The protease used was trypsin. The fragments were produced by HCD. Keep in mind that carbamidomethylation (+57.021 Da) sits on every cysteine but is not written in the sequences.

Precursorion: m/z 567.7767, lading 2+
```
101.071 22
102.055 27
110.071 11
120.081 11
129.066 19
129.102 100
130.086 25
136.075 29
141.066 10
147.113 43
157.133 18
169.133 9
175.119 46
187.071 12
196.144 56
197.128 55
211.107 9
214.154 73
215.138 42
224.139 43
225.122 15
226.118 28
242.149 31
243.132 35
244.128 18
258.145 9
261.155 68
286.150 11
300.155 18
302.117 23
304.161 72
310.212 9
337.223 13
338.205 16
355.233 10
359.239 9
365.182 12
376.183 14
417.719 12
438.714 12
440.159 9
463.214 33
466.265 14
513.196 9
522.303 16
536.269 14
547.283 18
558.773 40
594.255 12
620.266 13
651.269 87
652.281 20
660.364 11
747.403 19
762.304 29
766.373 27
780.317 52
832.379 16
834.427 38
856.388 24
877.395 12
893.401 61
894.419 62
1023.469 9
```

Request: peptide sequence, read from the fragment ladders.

The precursor is at m/z 567.7767, its charge is 2+, and its neutral mass is 1133.539 Da.

y ions read from the C-terminal end; the starting point is water plus a proton (19.018):
y1 147.113: +128.095 = K
y2 261.155: +114.042 = N
y3 376.183: +115.028 = D
y4 463.214: +87.031 = S
y5 594.255: +131.041 = M
y6 651.269: +57.014 = G
y7 780.317: +129.048 = E
y8 893.401: +113.084 = L/I
From: last y ion; to: whole peptide (MH+); difference: 241.15 = possibly L/I + Q

b ladder, read from the N-terminal end, beginning with a proton (1.007):
b2 242.149: +241.142 = possibly L/I + Q
b3 355.233: +113.084 = L/I

The steps fix <gap 241.142>LEGMSDNK, where a mass stands for residues that they leave open. Each L may be isoleucine.

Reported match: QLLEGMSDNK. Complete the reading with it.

The gap of 241.142 is QL, calculated 241.143.
Calculated mass 1133.539 Da; observed 1133.539 Da.

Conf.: almost certain
What each peak is:
  101.071 a1
  102.055 imm. E
  129.102 y1-H2O
  130.086 y1-NH3
  147.113 y1
  187.071 EG internal
  214.154 a2
  215.138 LE-CO internal
  224.139 b2-H2O
  225.122 b2-NH3
  242.149 b2
  243.132 LE internal
  244.128 y2-NH3
  261.155 y2
  300.155 LEG internal
  337.223 b3-H2O
  338.205 b3-NH3
  355.233 b3
  376.183 y3
  463.214 y4
  466.265 b4-H2O
  558.773 parent-H2O++
  594.255 y5
  651.269 y6
  762.304 y7-H2O
  780.317 y7
  856.388 b8-H2O
  893.401 y8